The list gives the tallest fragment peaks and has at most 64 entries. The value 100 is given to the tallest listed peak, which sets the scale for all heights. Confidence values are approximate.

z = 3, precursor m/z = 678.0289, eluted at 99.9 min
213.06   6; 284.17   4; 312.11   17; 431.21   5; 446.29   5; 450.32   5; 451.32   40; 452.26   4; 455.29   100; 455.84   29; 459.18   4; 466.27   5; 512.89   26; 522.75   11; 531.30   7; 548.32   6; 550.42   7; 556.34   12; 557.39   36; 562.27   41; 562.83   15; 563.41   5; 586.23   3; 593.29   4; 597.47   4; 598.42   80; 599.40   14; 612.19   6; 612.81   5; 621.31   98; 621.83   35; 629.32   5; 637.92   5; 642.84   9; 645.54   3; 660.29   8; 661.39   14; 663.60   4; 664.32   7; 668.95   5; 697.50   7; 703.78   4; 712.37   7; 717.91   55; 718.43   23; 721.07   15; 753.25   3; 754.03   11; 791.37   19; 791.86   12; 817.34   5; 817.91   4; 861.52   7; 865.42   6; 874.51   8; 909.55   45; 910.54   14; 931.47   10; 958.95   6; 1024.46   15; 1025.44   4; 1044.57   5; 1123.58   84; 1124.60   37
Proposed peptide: (+304.21)-FM(+15.99)FDYVPDVFK(+304.21)
Chance of being right: 99%
Could also be: none in contention
Mods: a TMTpro tag on the N-terminus, oxidation on M2 and a TMTpro tag on K11; Monoisotopic mass: 2031.0673 Da; Mass error: -1.2 ppm; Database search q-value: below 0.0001; Observed mass: 2031.065 Da; Residues the ladder does not order: F1-D4, P7-D8
Assigned peaks: 446.29 is y(5)-H2O(2+), 451.32 is y(1), 455.29 is y(5)(2+), 512.89 is b(5)(2+), 562.27 is b(6)(2+), 598.42 is y(2), 697.50 is y(3), 718.43 is a(3), 791.86 is b(10)(2+), 861.52 is b(4), 909.55 is y(5), 910.54 is y(5) iso1, 1024.46 is b(5), 1025.44 is b(5) iso1, 1123.58 is b(6), 1124.60 is b(6) iso1

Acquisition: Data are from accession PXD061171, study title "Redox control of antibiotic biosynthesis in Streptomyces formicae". This sample is of Streptomyces formicae origin. Experimental condition: material: whole-cell biomass; medium: SFM agar; time: 5 days growth. The digest was prepared with trypsin. Instrument = Orbitrap Eclipse; fragmentation = CID. Fragment masses are of low resolution, good to about 0.5 m/z.